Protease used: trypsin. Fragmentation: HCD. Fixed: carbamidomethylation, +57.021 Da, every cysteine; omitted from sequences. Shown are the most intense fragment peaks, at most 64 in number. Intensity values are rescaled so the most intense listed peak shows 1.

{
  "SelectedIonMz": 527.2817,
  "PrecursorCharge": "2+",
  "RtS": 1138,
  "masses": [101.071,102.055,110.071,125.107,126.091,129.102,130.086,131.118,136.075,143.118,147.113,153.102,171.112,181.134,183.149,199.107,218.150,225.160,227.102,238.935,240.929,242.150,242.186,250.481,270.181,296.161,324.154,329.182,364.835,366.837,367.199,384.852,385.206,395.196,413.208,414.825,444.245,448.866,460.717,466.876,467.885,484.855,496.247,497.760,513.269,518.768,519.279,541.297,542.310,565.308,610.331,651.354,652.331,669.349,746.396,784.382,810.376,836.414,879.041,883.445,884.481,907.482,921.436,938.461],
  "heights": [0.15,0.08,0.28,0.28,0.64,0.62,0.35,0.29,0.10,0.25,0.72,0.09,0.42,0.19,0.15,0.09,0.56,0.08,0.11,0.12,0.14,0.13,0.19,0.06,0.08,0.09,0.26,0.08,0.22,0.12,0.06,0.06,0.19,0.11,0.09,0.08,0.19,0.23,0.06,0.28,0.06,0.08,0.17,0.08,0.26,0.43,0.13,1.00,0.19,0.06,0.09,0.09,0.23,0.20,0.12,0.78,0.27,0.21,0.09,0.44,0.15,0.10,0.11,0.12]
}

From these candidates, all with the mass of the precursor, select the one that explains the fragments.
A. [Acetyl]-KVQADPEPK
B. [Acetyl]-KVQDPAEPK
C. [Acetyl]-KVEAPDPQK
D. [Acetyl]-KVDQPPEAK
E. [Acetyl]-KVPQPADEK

Which one? D, [Acetyl]-KVDQPPEAK.

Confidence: near certain, 99%
Fragment annotation: y(1) = 147.113, y(2) = 218.150, y(4) = 444.245, y(5) = 541.297, y(6) = 669.349, y(7) = 784.382, y(8) = 883.445, b(1) = 171.112, b(2) = 270.181, b(3) = 385.206, b(4) = 513.269, b(7) = 836.414, y(1)-H2O = 129.102, y(1)-NH3 = 130.086, y(3)-H2O = 329.182, y(6)-NH3 = 652.331, b(3)-H2O = 367.199, a(1) = 143.118, a(2) = 242.186, precursor-NH3++ = 518.768, int. PE-CO = 199.107, int. PE = 227.102, int. PPE = 324.154, imm(Q) = 101.071, imm(E) = 102.055